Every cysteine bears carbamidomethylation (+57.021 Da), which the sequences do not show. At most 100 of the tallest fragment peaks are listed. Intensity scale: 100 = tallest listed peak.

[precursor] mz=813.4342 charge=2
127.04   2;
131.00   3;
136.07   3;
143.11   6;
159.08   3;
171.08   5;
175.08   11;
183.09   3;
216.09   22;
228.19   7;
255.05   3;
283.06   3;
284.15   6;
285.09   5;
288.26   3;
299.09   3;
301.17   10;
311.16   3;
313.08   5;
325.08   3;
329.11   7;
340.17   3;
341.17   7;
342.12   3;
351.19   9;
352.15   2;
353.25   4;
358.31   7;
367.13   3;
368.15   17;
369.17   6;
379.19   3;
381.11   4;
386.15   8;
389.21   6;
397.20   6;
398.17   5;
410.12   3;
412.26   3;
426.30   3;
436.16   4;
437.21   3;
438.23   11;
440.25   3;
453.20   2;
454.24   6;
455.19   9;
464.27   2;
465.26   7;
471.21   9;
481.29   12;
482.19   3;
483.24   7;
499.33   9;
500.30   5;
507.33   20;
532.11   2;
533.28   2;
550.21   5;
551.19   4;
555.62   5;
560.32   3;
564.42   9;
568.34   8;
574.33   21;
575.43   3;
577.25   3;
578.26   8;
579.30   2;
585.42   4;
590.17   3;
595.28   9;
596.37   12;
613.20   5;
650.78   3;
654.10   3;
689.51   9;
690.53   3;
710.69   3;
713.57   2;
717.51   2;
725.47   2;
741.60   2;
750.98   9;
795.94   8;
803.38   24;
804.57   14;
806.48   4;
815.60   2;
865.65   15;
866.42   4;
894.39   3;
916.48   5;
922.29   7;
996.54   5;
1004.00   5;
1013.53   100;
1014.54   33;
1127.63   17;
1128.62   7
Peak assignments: 175.08 y1 +R | 288.26 y2 +L | 389.21 y3 +T | 574.33 y5 +GQ | 689.51 y6 +D | 803.38 y7 +N | 916.48 y8 +I | 1013.53 y9 +P | 507.33 y9(2+) | 1127.63 y10 +N | 564.42 y10(2+) | 159.08 b2 +SA | 216.09 b3 +G | 329.11 b4 +L | 386.15 b5 +G | 499.33 b6 +L | 996.54 y9-NH3 | 311.16 b4-H2O | 368.15 b5-H2O | 481.29 b6-H2O | 595.28 b7-H2O | 596.37 b7-NH3 | 806.48 b9-NH3 | 131.00 a2 | 301.17 a4 | 471.21 a6 | 585.42 a7 | 369.17 b5-H2O isotope | 482.19 b6-H2O isotope | 575.43 y5 isotope | 690.53 y6 isotope | 1014.54 y9 isotope | 1128.62 y10 isotope
Best match: SAGLGLNPINDGQTLR (confidence 0.99)
PTMs: none
Monoisotopic mass: 1624.8533 Da
Precursor mass error: +0.3 ppm
Matched intensity: 57%
Cleavages seen: 13 of 15
From protein: Ribosome-recycling factor (frr, A0A147I209)
Residues: 84-99
Stretches of unproven order: S1-A2, G12-Q13

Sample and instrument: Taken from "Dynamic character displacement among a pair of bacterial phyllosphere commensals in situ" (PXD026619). Species in the dataset: Rhizobium sp. Leaf68 and Sphingomonas sp. Leaf257. Cleaved with trypsin. Spectra from Orbitrap Fusion, fragmentation method HCD. Fragments were measured at unit resolution, so match them within 0.5 m/z.